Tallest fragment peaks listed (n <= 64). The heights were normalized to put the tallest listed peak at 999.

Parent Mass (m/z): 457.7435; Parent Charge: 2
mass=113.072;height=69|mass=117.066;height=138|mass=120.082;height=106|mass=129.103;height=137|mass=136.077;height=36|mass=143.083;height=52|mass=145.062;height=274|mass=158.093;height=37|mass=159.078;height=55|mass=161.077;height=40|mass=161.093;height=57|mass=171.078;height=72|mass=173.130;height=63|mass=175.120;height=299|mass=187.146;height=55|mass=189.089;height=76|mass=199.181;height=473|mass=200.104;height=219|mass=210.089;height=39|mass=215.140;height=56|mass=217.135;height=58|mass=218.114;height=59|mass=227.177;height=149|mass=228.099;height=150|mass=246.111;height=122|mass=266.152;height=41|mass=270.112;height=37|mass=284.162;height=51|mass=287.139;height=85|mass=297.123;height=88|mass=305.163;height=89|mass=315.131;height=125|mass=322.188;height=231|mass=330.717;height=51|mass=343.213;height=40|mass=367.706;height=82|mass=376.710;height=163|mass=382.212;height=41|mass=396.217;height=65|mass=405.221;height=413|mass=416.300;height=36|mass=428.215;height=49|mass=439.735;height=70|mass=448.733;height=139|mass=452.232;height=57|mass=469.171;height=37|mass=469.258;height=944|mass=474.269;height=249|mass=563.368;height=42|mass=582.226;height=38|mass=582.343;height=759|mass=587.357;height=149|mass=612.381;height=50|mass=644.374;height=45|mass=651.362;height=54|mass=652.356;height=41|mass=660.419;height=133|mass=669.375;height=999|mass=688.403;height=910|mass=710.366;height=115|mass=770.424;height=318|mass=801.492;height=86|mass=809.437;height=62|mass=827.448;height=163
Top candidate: SGTSLFFR - 99%
PTMs: none | Formula: C42H63N11O12 | Calculated monoisotopic mass: 913.4658 Da | Cleavages seen: 7 of 7 | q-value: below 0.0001 | Source protein: Succinyl-CoA synthetase, alpha subunit (DEACI_1600, A0A8S0XWC9) | Species: Acididesulfobacillus acetoxydans | Measured neutral mass: 913.472 Da | Order not fixed by the main ion series: none
Explained peaks: y1+ (175.12), y2+ (322.19), y3+ (469.26), y4+ (582.34), y5+ (669.38), y6+ (770.42), y7+ (827.45), b2+ (145.06), b3+ (246.11), y1-NH3+ (158.09), y2-NH3+ (305.16), y3-NH3+ (452.23), y5-H2O+ (651.36), y5-NH3+ (652.36), y6-H2O++ (376.71), y7-H2O+ (809.44), y7-H2O++ (405.22), b3-H2O+ (228.10), b4-H2O+ (315.13), b5-H2O+ (428.22), a2+ (117.07), a3+ (218.11), precursor-H2O++ (448.73), internal GT (159.08), internal TS-CO (161.09), internal TS-H2O (171.08), internal TS (189.09), immonium F (120.08)
Further peaks fit a co-eluting peptide: LITLGLER [z=2] - b2+ (227.18), y4+ (474.27), y5+ (587.36), y6+ (688.40), y7+ (801.49)

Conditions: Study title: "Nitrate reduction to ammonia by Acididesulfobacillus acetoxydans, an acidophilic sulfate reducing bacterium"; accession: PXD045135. Origin (species): Acididesulfobacillus acetoxydans. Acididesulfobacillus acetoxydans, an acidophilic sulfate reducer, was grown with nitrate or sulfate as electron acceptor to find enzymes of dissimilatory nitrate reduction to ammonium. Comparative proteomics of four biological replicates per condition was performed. Sample details: strain: DSM 29876; material: cells; medium: anoxic basal medium with glycerol and yeast extract; time: mid-exponential phase; treatment: nitrate as electron acceptor (20 mM nitrate). The digestion used trypsin. Fragmentation by HCD; spectra measured on Orbitrap Exploris 480.